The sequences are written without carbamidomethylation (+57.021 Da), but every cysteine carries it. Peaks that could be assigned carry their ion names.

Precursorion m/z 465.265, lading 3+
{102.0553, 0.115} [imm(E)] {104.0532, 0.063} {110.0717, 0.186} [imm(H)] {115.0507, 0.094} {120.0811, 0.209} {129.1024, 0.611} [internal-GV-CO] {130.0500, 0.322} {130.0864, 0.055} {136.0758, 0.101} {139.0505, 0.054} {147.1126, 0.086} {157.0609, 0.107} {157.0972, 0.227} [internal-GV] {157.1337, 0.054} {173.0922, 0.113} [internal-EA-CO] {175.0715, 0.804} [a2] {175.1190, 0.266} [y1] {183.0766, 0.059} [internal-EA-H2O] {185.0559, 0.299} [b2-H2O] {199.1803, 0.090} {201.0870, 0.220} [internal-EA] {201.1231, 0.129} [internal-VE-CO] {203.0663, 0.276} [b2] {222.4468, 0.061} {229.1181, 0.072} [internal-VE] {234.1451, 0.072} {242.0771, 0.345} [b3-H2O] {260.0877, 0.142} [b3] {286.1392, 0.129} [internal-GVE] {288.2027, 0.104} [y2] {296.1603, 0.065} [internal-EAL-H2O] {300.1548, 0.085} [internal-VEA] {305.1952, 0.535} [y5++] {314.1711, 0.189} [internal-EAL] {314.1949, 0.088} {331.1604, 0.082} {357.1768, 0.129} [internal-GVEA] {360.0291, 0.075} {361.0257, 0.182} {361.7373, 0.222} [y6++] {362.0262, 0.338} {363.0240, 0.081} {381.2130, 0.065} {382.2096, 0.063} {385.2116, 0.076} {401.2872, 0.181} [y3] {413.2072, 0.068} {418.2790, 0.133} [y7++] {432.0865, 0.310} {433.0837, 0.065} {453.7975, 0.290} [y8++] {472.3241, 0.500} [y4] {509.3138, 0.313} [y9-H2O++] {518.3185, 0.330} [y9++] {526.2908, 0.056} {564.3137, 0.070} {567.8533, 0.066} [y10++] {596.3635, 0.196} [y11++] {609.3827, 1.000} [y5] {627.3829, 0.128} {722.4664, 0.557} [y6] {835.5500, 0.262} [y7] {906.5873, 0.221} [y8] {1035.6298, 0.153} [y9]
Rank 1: N[Deamidated]SGVEALIHAILR
Confidence in the match: secure, 99%
Modifications: deamidation on N1
Calculated monoisotopic mass: 1392.7725 Da
Intensity explained: 75%
Backbone bonds with an ion: 11 of 12
Organism: Homo sapiens
Order not fixed by the main ion series: N1-S2

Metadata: Taxonomy: Homo sapiens. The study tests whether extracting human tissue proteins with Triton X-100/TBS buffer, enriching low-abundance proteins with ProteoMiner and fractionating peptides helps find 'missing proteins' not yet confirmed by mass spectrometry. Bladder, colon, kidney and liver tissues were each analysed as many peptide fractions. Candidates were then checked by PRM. Experimental condition: material: bladder tissue; method: LC-MS/MS, Q Exactive HF. Method used for fragmentation: HCD.